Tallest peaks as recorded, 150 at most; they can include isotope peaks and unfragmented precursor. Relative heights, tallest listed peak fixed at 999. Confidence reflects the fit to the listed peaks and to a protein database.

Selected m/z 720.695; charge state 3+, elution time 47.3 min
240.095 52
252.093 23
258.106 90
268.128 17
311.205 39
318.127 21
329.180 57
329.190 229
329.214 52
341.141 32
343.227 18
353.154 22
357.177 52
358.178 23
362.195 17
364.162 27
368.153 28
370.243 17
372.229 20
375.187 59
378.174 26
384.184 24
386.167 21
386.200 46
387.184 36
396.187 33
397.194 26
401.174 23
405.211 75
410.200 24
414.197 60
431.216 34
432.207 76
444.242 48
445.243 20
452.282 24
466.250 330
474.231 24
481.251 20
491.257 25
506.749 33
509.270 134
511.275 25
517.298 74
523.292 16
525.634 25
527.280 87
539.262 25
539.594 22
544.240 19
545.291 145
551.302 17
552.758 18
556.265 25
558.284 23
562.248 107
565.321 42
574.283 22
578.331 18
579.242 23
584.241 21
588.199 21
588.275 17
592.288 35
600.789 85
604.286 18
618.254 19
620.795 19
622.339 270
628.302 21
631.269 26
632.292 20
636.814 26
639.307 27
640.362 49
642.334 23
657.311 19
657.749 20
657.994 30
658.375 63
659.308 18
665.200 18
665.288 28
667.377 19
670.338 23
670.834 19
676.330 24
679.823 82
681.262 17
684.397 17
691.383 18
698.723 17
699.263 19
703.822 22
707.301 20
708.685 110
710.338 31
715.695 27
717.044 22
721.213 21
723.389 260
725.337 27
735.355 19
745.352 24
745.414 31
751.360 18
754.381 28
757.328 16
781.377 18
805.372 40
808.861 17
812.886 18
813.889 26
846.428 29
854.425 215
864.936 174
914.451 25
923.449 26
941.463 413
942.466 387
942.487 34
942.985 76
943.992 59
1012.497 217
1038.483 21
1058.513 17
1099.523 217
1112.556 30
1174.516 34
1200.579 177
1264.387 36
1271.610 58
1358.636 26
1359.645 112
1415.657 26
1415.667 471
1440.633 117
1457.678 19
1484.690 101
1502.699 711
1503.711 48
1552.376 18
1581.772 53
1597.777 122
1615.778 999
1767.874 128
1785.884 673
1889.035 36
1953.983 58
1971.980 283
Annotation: 329.19 y(3) | 466.25 y(4) | 565.32 y(5) | 622.34 y(6) | 723.39 y(7) | 362.20 y(7)²⁺ | 854.43 y(8) | 941.46 y(9) | 1012.50 y(10) | 506.75 y(10)²⁺ | 1099.52 y(11) | 1200.58 y(12) | 600.79 y(12)²⁺ | 1271.61 y(13) | 1358.64 y(14) | 679.82 y(14)²⁺ | 1415.67 y(15) | 1502.70 y(16) | 1615.78 y(17) | 864.94 y(18)²⁺ | 1785.88 y(19) | 942.99 y(20)²⁺ | 1971.98 y(21) | 375.19 b(4) | 432.21 b(5) | 545.29 b(6) | 658.38 b(7) | 745.41 b(8) | 923.45 y(9)-H2O | 1484.69 y(16)-H2O | 1597.78 y(17)-H2O | 1767.87 y(19)-H2O | 1953.98 y(21)-H2O | 258.11 b(3)-H2O | 357.18 b(4)-H2O | 414.20 b(5)-H2O | 527.28 b(6)-H2O | 640.36 b(7)-H2O | 942.49 b(11)-H2O | 517.30 a(6) | 358.18 b(4)-H2O isotope | 942.47 y(9) isotope | 1503.71 y(16) isotope
Peptide matches:
1) TSSVGIISGSATSASMTGVHPGR (99%)
Mods: none | Chemical formula: C88H150N28O33S | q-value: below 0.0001 | Measured neutral mass: 2159.063 Da

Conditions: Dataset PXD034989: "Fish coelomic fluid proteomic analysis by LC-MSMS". The enzyme used for digestion was trypsin. Instrument used: timsTOF Pro.